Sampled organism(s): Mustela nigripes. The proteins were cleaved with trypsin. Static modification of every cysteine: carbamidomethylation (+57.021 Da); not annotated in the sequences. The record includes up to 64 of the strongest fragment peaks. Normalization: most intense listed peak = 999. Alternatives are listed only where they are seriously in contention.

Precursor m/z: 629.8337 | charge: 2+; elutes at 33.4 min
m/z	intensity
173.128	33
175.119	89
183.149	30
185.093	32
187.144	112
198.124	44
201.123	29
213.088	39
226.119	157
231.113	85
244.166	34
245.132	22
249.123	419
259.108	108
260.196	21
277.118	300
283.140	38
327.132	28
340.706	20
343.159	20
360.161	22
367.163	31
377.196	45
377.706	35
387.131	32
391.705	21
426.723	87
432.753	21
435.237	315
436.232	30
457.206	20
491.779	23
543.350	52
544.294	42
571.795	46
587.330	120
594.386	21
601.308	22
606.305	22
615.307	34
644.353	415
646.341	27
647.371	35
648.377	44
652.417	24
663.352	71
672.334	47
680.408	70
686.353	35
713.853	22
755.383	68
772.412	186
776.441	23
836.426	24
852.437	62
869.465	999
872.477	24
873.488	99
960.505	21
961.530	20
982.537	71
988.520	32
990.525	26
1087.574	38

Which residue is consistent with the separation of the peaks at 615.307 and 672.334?
The spacing comes out at 57.027. That corresponds to glycine (G), residue mass 57.021.

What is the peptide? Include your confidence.
#1 EFLPQGPIAMR, confident, 99%

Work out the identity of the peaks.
{"y8": 869.47, "a2": 249.12, "y6": 644.35, "y8²⁺": 435.24, "b2": 277.12, "y7": 772.41, "int(PQ)": 226.12, "y5": 587.33, "b2-H2O": 259.11, "y1": 175.12, "y8-NH3²⁺": 426.72, "y7-NH3": 755.38, "y8-NH3": 852.44, "b6": 672.33, "y3": 377.20, "int(PQ-CO)": 198.12, "int(PQG)": 283.14, "b5": 615.31, "y9²⁺": 491.78}

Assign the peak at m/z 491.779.
Ion: y9²⁺. m/z: 491.779. Corresponds to the last 9 residues (LPQGPIAMR), charge 2+.

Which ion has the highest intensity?
The ion at m/z 869.465 is y8, corresponding to the last 8 residues (PQGPIAMR), charge 1+.

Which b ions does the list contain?
b2, b5 and b6.

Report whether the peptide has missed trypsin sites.
None.